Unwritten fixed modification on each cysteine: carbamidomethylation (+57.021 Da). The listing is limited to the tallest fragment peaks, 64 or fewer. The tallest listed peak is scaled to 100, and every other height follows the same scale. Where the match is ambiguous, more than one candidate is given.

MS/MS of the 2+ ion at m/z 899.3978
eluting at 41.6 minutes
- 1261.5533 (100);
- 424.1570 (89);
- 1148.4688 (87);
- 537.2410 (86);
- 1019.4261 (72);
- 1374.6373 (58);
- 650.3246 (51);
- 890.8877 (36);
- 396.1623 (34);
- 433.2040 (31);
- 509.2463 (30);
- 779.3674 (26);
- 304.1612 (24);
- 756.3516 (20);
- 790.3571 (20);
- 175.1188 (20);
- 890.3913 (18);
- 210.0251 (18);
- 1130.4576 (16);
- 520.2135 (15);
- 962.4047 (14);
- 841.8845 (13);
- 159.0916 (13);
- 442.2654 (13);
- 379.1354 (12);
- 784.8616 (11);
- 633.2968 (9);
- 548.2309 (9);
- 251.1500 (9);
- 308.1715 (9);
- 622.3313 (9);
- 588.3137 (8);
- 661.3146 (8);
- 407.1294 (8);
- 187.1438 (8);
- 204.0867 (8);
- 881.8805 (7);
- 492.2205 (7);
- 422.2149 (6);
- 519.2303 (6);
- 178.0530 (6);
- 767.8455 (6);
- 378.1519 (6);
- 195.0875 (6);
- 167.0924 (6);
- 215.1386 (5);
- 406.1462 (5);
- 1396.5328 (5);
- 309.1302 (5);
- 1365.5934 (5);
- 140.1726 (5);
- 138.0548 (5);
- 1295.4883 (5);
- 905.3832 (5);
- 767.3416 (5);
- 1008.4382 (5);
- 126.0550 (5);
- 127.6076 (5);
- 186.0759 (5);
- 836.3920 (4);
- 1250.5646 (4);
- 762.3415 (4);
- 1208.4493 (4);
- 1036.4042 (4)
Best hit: DNGHLIEGGDEIDEER
Assignment confidence: near certain, 99%
Chemical formula: C72H112N22O32
Error: -0.1 ppm
Share of listed intensity explained: 86%
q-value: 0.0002
Protein match: Fascin-like domain-containing protein (PLOB_00005541, A0ABN8QFW9)
Organism: Porites lobata
Order not fixed by the main ion series: none
Peak labels:
| m/z | ion |
|---|---|
| 175.1188 | y1 |
| 304.1612 | y2 |
| 433.2040 | y3 |
| 548.2309 | y4 |
| 661.3146 | y5 |
| 790.3571 | y6 |
| 905.3832 | y7 |
| 962.4047 | y8 |
| 1019.4261 | y9 |
| 1148.4688 | y10 |
| 1261.5533 | y11 |
| 1374.6373 | y12 |
| 756.3516 | y13²⁺ |
| 784.8616 | y14²⁺ |
| 841.8845 | y15²⁺ |
| 424.1570 | b4 |
| 537.2410 | b5 |
| 650.3246 | b6 |
| 779.3674 | b7 |
| 836.3920 | b8 |
| 1008.4382 | b10 |
| 1250.5646 | b12 |
| 1365.5934 | b13 |
| 1130.4576 | y10-H2O |
| 406.1462 | b4-H2O |
| 407.1294 | b4-NH3 |
| 519.2303 | b5-H2O |
| 520.2135 | b5-NH3 |
| 633.2968 | b6-NH3 |
| 762.3415 | b7-NH3 |
| 396.1623 | a4 |
| 509.2463 | a5 |
| 622.3313 | a6 |
| 890.3913 | prec-H2O²⁺ |
| 890.8877 | prec-NH3²⁺ |
| 167.0924 | int(GH-CO) |
| 195.0875 | int(GH) |
| 251.1500 | int(HL) |
| 308.1715 | int(GHL) |
| 309.1302 | int(NGH) |
| 422.2149 | int(NGHL) |

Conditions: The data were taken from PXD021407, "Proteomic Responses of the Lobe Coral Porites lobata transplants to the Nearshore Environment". Source organism: Porites lobata. Conditions of this sample: material: coral fragment; extract: host S9 post-mitochondrial protein fraction, tryptic digest. Cleaved with trypsin. These are HCD spectra acquired on Q Exactive.